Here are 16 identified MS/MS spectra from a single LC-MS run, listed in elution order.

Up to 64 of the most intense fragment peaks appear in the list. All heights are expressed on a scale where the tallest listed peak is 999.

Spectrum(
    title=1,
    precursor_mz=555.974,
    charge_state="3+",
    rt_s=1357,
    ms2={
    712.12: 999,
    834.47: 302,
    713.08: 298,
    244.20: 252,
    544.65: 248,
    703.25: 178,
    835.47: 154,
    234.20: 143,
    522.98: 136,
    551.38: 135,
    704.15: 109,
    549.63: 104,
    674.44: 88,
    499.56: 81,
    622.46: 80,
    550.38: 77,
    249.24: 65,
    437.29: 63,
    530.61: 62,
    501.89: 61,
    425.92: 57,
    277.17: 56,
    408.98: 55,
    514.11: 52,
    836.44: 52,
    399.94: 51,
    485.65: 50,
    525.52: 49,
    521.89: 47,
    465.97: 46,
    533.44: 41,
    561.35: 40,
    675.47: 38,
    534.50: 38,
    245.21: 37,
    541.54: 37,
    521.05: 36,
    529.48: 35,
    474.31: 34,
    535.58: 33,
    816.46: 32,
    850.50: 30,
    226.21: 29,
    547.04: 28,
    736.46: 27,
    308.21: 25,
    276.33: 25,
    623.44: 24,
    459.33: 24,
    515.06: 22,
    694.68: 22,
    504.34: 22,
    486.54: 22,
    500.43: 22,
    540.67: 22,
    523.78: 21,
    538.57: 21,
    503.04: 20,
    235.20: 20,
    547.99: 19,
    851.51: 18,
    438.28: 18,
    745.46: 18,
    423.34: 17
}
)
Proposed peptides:
1) RIPYGGTANNAPPIPK (99%)
Protein's organism: Eubacterium limosum
Interpreted peaks: 244.20 is y2, 425.92 is y8 2+, 522.98 is b10 2+, 551.38 is y5, 622.46 is y6, 623.44 is y6 isotope, 712.12 is b14 2+, 736.46 is y7, 745.46 is b7, 816.46 is b8, 850.50 is y8, 851.51 is y8 isotope

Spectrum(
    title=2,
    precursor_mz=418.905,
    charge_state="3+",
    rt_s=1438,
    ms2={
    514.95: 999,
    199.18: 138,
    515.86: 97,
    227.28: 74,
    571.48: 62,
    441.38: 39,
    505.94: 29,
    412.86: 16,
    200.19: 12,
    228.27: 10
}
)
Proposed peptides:
1) LIFPSHYHIK (90%)
Protein's organism: Eubacterium limosum
Interpreted peaks: 199.18 is a2 or y3 2+, 227.28 is b2, 441.38 is y7 2+, 505.94 is y8-H2O 2+, 514.95 is y8 2+, 571.48 is y9 2+

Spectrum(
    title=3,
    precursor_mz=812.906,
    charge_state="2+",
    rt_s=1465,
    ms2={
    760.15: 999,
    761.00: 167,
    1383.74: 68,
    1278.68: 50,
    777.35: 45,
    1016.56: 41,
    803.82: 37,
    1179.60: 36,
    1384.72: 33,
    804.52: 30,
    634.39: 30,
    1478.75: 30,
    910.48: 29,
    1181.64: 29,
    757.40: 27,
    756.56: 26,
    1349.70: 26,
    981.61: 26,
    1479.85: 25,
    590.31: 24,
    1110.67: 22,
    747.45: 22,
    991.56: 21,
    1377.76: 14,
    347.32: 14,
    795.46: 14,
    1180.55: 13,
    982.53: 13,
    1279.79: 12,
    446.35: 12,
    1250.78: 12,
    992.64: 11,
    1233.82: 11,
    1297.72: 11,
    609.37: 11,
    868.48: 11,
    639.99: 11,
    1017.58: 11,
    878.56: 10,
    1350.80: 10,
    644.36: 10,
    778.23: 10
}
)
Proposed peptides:
1) RGEITAEMQYVAEK (90%)
Interpreted peaks: 446.35 is y4, 590.31 is b10 2+, 609.37 is y5, 757.40 is b7, 1016.56 is b9, 1017.58 is b9 isotope, 1179.60 is b10, 1180.55 is b10 isotope, 1278.68 is b11, 1279.79 is b11 isotope, 1349.70 is b12, 1350.80 is b12 isotope, 1478.75 is b13, 1479.85 is b13 isotope

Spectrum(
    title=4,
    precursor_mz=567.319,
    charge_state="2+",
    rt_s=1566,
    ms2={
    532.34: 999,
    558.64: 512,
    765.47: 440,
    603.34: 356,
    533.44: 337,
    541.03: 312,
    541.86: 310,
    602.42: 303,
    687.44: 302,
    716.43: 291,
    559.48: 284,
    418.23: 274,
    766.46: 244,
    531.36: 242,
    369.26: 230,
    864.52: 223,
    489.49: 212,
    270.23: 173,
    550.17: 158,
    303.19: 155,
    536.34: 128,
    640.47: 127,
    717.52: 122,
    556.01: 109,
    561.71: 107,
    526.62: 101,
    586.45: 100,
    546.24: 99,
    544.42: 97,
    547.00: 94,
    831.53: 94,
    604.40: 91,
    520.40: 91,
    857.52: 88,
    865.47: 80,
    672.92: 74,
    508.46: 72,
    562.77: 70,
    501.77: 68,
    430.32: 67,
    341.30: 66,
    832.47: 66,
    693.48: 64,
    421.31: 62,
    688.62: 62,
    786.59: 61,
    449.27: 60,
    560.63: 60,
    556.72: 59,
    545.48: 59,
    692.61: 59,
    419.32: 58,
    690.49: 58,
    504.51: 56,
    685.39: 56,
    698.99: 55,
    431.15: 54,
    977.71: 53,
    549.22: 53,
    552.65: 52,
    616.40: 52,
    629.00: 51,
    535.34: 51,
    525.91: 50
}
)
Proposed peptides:
1) GVIVYAIDQR (99%)
Interpreted peaks: 270.23 is b3, 303.19 is y2, 341.30 is a4, 369.26 is b4, 418.23 is y3, 419.32 is y3 isotope, 489.49 is y8 2+, 531.36 is y4, 532.34 is b5, 533.44 is b5 isotope, 558.64 is precursor-H2O 2+, 602.42 is y5, 603.34 is b6, 604.40 is b6 isotope, 716.43 is b7, 717.52 is b7 isotope, 765.47 is y6, 766.46 is y6 isotope, 831.53 is b8, 864.52 is y7, 865.47 is y7 isotope, 977.71 is y8

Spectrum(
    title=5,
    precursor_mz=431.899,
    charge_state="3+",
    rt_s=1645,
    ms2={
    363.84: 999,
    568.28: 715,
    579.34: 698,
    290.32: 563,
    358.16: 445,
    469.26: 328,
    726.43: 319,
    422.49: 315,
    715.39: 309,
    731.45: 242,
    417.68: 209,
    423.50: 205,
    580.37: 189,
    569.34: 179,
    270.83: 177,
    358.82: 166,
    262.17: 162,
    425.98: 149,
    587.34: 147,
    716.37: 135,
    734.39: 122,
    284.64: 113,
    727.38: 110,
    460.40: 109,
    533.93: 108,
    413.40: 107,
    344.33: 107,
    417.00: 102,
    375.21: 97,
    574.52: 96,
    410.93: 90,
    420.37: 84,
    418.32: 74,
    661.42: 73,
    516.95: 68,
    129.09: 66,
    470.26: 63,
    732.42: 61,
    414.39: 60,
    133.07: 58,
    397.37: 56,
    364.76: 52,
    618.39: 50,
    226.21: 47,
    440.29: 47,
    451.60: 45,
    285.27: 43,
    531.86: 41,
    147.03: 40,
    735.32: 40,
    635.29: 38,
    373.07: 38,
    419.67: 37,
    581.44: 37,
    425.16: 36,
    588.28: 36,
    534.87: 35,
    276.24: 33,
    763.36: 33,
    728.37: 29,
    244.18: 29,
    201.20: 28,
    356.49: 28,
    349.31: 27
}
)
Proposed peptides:
1) KPDGAVFFGLDK (99%)
Interpreted peaks: 129.09 is y1-H2O, 147.03 is y1, 226.21 is b2, 244.18 is y2-H2O, 262.17 is y2, 284.64 is b6 2+, 290.32 is y5 2+, 358.16 is b7 2+, 363.84 is y6 2+, 375.21 is y3, 413.40 is y7 2+, 425.98 is precursor-H2O 3+, 460.40 is b9 2+, 469.26 is b5, 470.26 is b5 isotope, 516.95 is b10 2+, 568.28 is b6, 569.34 is b6 isotope, 574.52 is b11 2+ or y11-H2O 2+, 579.34 is y5, 580.37 is y5 isotope, 715.39 is b7, 716.37 is b7 isotope, 726.43 is y6, 727.38 is y6 isotope

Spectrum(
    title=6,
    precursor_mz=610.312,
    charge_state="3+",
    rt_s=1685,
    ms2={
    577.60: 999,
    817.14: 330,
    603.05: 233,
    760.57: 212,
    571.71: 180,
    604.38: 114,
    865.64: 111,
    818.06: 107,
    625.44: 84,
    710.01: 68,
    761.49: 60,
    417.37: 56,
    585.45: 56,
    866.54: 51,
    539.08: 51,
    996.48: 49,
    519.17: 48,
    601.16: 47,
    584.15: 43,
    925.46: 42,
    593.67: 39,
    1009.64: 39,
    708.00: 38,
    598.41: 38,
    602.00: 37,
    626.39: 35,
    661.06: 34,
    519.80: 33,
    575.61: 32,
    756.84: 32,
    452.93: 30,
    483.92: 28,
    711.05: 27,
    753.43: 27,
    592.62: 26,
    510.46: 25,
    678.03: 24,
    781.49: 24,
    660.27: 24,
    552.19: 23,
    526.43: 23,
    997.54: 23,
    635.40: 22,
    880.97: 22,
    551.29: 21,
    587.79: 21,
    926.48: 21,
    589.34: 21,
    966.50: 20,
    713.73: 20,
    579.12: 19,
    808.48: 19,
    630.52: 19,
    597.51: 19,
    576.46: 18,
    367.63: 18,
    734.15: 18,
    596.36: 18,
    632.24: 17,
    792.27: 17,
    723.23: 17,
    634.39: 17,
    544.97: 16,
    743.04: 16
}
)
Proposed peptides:
1) VPLTVDAHAGDSWYAVK (99%)
Protein's organism: Eubacterium limosum
Interpreted peaks: 417.37 is b8 2+, 452.93 is b9 2+, 510.46 is b5, 571.71 is y16-H2O 3+ or y16-NH3 3+, 577.60 is y16 3+, 603.05 is y11 2+, 604.38 is precursor-H2O 3+, 625.44 is b6, 626.39 is b6 isotope, 660.27 is y12 2+, 710.01 is y13 2+, 753.43 is y6, 760.57 is y14 2+, 817.14 is y15 2+, 865.64 is y16 2+, 925.46 is y8, 926.48 is y8 isotope, 996.48 is y9, 997.54 is y9 isotope

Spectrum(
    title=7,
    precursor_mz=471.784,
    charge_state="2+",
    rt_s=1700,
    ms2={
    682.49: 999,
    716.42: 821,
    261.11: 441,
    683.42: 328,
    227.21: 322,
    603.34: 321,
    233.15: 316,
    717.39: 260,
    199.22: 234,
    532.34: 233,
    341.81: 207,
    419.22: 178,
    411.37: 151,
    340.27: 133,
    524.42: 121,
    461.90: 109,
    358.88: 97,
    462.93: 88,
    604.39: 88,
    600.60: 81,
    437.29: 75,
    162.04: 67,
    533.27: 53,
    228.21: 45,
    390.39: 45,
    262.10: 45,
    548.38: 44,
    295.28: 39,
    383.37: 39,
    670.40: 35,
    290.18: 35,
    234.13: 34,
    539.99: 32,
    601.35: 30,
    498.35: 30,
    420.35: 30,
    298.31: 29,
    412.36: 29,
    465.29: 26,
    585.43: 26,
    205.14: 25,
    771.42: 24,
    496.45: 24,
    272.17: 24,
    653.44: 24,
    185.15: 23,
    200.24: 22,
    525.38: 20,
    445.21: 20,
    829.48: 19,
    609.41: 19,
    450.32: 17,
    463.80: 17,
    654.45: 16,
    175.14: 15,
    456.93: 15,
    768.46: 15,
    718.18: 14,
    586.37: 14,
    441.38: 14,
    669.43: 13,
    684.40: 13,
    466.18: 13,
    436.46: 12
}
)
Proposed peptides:
1) LLLALEDR (99%)
Protein's organism: Eubacterium limosum
Interpreted peaks: 175.14 is y1, 199.22 is a2, 227.21 is b2, 272.17 is y2-H2O, 290.18 is y2, 340.27 is b3, 358.88 is y6 2+, 383.37 is a4, 411.37 is b4, 412.36 is b4 isotope, 419.22 is y3, 420.35 is y3 isotope, 496.45 is a5, 524.42 is b5, 525.38 is b5 isotope, 532.34 is y4, 533.27 is y4 isotope, 603.34 is y5, 604.39 is y5 isotope, 653.44 is b6, 716.42 is y6, 717.39 is y6 isotope, 768.46 is b7

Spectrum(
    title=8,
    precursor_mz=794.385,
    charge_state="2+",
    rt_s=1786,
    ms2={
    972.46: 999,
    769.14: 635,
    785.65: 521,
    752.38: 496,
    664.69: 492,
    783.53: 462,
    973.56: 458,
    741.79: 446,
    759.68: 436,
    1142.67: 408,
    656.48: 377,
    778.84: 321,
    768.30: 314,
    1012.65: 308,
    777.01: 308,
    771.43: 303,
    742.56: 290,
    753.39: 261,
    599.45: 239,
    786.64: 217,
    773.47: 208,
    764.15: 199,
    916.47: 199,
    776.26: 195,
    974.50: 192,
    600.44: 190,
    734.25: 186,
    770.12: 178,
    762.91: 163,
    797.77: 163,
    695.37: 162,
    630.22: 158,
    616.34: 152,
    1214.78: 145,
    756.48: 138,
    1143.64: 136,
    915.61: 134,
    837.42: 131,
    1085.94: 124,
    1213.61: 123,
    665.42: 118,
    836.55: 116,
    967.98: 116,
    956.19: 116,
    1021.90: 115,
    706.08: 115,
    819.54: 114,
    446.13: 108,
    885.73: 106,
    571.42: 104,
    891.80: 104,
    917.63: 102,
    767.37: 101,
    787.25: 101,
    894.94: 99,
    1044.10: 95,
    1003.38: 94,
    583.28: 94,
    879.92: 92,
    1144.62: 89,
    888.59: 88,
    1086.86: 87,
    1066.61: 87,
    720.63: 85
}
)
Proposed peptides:
1) FLNAGIGYGGSC[+57.0215]FPK (99%)
Interpreted peaks: 446.13 is b4, 599.45 is b6-NH3, 616.34 is b6, 664.69 is y13 2+, 695.37 is y6, 752.38 is y7, 753.39 is y7 isotope, 785.65 is precursor-H2O 2+, 836.55 is b8, 915.61 is y8, 972.46 is y9, 973.56 is y9 isotope, 1142.67 is y11, 1143.64 is y11 isotope, 1213.61 is y12

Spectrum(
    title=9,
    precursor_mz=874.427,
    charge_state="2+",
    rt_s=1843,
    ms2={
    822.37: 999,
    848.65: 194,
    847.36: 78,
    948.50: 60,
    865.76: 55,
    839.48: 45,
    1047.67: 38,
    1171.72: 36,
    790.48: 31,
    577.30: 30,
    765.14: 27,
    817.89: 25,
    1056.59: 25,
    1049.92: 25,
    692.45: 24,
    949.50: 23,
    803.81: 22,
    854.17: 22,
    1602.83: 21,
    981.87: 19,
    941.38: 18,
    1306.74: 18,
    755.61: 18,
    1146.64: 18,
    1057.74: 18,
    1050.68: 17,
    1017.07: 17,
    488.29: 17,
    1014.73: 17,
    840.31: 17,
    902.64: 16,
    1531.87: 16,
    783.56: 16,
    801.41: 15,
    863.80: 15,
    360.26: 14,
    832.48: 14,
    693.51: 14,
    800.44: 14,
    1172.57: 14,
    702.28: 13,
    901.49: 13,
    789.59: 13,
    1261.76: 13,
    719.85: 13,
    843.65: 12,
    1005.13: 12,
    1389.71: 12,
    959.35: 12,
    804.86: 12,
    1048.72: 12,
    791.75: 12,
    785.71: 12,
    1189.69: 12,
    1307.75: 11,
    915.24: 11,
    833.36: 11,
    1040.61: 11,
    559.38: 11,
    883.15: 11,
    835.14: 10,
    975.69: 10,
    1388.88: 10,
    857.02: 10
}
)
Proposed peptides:
1) NDVIC[+57.0215]VVTGC[+57.0215]AAQAAAK (99%)
Interpreted peaks: 790.48 is y8, 847.36 is y9, 948.50 is y10, 949.50 is y10 isotope, 1047.67 is y11, 1048.72 is y11 isotope, 1171.72 is b11-H2O

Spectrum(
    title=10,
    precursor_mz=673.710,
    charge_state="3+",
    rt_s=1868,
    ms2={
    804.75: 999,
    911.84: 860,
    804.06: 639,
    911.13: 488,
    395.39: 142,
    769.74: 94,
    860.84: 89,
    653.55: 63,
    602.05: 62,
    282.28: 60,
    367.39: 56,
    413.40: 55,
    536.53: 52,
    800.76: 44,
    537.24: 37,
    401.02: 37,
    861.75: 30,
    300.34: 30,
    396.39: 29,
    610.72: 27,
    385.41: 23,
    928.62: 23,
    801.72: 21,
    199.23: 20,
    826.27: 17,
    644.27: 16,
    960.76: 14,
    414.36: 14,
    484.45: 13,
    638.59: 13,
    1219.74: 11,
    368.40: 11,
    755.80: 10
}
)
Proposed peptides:
1) VVTIPMSLHIGAPC[+57.0215]TPVVK (90%)
Interpreted peaks: 199.23 is b2, 282.28 is b3-H2O, 300.34 is b3, 385.41 is a4, 395.39 is b4-H2O, 396.39 is b4-H2O isotope, 401.02 is y7 2+, 413.40 is b4, 414.36 is b4 isotope, 536.53 is y15 3+, 610.72 is b12 2+, 804.06 is y15 2+, 860.84 is y16 2+, 911.13 is y17 2+, 928.62 is y9, 1219.74 is b12

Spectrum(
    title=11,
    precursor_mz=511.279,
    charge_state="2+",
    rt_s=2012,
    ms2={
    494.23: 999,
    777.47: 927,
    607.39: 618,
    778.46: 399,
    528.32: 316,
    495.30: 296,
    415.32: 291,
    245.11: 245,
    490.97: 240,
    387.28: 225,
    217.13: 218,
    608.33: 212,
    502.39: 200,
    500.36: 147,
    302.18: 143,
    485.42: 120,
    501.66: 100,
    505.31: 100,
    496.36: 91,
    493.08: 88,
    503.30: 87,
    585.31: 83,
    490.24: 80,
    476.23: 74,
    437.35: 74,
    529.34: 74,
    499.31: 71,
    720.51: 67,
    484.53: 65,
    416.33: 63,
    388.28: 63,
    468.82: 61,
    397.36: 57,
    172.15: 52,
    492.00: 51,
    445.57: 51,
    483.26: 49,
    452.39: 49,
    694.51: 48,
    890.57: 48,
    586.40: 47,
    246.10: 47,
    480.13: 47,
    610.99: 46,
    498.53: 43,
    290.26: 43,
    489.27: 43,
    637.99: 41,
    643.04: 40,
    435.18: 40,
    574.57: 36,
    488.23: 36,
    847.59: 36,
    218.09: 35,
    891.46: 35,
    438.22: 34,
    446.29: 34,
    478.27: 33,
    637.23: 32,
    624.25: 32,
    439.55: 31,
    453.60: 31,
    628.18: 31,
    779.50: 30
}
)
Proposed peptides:
1) MLGLLGFDR (99%)
Interpreted peaks: 217.13 is a2, 245.11 is b2, 290.26 is y2, 302.18 is b3, 387.28 is a4, 415.32 is b4, 416.33 is b4 isotope, 476.23 is y4-H2O, 494.23 is y4, 495.30 is y4 isotope, 500.36 is a5, 502.39 is precursor-H2O 2+, 528.32 is b5, 529.34 is b5 isotope, 585.31 is b6, 607.39 is y5, 608.33 is y5 isotope, 720.51 is y6, 777.47 is y7, 778.46 is y7 isotope, 847.59 is b8, 890.57 is y8, 891.46 is y8 isotope

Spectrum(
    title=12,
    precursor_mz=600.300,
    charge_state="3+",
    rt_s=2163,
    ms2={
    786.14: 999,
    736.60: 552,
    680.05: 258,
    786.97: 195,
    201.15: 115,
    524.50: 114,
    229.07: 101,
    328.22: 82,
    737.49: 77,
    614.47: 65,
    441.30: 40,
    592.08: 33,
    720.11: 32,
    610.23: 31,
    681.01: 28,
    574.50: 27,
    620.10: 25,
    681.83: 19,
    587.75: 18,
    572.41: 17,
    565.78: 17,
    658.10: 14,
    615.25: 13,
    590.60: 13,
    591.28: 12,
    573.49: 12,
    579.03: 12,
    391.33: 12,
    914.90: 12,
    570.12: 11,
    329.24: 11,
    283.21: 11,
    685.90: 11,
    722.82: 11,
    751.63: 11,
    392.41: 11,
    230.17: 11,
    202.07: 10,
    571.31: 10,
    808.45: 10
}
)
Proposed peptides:
1) DIVIMDMEAGIEHLGR (90%)
Protein's organism: Eubacterium limosum
Interpreted peaks: 201.15 is a2, 229.07 is b2, 441.30 is b4, 524.50 is y14 3+, 614.47 is y11 2+, 680.05 is y12 2+, 736.60 is y13 2+, 786.14 is y14 2+

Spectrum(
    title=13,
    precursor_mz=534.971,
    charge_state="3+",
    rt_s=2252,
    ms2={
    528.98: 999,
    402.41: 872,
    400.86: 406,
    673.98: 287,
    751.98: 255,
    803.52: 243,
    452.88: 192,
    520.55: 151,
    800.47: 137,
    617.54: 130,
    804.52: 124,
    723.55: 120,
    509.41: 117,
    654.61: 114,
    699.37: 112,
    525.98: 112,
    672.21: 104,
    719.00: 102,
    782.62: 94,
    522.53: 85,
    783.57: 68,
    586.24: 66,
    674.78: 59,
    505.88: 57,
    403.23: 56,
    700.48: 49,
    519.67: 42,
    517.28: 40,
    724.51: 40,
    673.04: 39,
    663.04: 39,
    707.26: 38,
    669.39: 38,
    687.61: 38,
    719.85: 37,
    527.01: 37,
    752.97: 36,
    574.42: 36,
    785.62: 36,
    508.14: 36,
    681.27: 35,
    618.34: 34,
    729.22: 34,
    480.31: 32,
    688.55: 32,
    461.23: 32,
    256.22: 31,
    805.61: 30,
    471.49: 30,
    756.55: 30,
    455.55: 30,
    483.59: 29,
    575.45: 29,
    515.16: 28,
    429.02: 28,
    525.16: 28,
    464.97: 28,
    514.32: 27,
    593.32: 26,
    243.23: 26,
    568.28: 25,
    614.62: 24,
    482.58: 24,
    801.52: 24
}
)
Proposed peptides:
1) IEETILTPIIEGFK (90%)
Protein's organism: Eubacterium limosum
Interpreted peaks: 243.23 is b2, 400.86 is b7 2+, 402.41 is y7 2+, 452.88 is y8 2+, 480.31 is y4, 509.41 is y9 2+, 528.98 is precursor-H2O 3+, 586.24 is b5, 593.32 is y5, 699.37 is b6, 700.48 is b6 isotope, 800.47 is b7, 801.52 is b7 isotope, 803.52 is y7, 804.52 is y7 isotope

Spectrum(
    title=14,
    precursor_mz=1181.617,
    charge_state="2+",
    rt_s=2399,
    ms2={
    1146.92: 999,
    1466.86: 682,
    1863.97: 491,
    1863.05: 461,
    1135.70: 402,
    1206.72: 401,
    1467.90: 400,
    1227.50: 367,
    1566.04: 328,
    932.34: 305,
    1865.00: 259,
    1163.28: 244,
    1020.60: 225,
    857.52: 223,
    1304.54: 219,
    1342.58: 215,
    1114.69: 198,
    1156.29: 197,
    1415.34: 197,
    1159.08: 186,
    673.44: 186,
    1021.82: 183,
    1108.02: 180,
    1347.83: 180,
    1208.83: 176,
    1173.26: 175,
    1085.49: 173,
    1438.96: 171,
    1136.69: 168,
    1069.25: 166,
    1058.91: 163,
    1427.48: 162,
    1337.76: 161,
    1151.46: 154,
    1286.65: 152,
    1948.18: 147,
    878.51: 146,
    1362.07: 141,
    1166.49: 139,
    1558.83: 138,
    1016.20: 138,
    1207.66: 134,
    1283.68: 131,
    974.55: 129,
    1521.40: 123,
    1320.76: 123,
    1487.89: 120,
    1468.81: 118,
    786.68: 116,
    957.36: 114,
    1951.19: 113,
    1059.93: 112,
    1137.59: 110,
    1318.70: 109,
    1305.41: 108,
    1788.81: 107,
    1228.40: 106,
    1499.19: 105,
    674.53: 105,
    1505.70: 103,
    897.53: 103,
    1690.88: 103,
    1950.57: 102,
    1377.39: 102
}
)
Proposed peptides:
1) IIDASPAEVEMADYAISGLVAVK (90%)
Interpreted peaks: 673.44 is y7, 674.53 is y7 isotope, 786.68 is y8, 857.52 is y9, 878.51 is b9-H2O, 932.34 is y18 2+, 1020.60 is y10, 1135.70 is y11, 1136.69 is y11 isotope, 1206.72 is y12, 1207.66 is y12 isotope, 1227.50 is b12, 1228.40 is b12 isotope, 1320.76 is y13-NH3, 1337.76 is y13, 1342.58 is b13, 1466.86 is y14, 1467.90 is y14 isotope, 1505.70 is b14, 1558.83 is b15-H2O, 1566.04 is y15, 1863.05 is y18, 1863.97 is y18 isotope

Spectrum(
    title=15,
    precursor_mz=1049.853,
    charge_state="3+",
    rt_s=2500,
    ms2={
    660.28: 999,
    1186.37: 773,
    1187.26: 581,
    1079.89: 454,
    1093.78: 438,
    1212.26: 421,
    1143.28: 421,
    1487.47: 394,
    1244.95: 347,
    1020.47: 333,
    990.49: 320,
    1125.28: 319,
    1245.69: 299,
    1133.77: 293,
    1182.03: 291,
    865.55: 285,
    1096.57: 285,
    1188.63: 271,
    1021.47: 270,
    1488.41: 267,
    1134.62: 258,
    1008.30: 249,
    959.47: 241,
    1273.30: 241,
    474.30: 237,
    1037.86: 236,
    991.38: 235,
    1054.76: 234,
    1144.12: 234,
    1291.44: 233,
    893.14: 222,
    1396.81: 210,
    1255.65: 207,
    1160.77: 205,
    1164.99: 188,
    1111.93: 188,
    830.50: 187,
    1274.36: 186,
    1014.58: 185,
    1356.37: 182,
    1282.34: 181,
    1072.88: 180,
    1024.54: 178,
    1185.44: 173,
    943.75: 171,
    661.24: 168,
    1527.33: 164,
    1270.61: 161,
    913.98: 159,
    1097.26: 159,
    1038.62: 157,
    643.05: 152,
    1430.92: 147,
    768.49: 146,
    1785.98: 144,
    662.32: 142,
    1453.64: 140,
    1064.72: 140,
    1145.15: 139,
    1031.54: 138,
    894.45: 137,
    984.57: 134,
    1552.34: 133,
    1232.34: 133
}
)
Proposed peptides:
1) ITLQLAQNPMAQELAYMALGC[+57.0215]GLGENNAR (90%)
Interpreted peaks: 474.30 is y4, 660.28 is y6, 661.24 is y6 isotope, 768.49 is b7, 830.50 is y8, 865.55 is b8-NH3, 959.47 is b17 2+, 990.49 is y9, 991.38 is y9 isotope, 1079.89 is b20 2+, 1133.77 is y21 2+, 1160.77 is y11, 1244.95 is b23 2+, 1273.30 is b24 2+, 1487.47 is b28 2+, 1785.98 is b16

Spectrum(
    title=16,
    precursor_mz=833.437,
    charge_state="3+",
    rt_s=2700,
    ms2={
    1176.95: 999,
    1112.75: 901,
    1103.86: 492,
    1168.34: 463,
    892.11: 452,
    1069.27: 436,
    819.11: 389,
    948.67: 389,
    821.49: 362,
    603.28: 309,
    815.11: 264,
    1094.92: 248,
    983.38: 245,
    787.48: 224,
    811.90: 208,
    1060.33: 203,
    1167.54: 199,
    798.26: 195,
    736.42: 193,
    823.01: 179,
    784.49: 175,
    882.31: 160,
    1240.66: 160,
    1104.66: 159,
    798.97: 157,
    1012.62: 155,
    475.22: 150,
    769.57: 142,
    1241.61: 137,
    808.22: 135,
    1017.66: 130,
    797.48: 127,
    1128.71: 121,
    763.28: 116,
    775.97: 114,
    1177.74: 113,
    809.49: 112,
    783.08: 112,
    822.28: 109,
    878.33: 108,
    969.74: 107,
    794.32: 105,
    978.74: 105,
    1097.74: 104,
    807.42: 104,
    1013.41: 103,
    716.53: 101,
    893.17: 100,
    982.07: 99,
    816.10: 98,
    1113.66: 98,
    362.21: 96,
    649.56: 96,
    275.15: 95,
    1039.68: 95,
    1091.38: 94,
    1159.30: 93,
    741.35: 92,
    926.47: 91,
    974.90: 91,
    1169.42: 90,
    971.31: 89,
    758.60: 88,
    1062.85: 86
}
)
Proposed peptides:
1) VSIGLENADDLIGALDDALKLSQQ (90%)
Interpreted peaks: 275.15 is y2, 362.21 is y3, 475.22 is y4, 603.28 is y5, 649.56 is b13 2+, 716.53 is y6, 741.35 is b15 2+, 784.49 is b8, 787.48 is y7, 798.97 is b16 2+, 892.11 is b18 2+, 948.67 is b19 2+, 1012.62 is b20 2+, 1017.66 is y9, 1069.27 is b21 2+, 1103.86 is b22-H2O 2+, 1112.75 is b22 2+, 1176.95 is b23 2+, 1240.66 is b12, 1241.61 is b12 isotope

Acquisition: Derived from Eubacterium limosum. Anaerobic cultures harvested at OD600 0.45; cryogrinding, RIPA and urea/thiourea lysis, TCA precipitation, trypsin digestion; 2D LC (high-pH C18, 8 fractions, then low-pH C18) on Orbitrap Fusion with CID/ETD ion-trap MS2. The sample: strain: ATCC 8486; material: cells; medium: defined medium with 50 mM proline betaine; treatment: growth substrate proline betaine. Enzymatic digestion was performed using trypsin. Run on Orbitrap Fusion. Fragment m/z values are accurate only to about 0.5.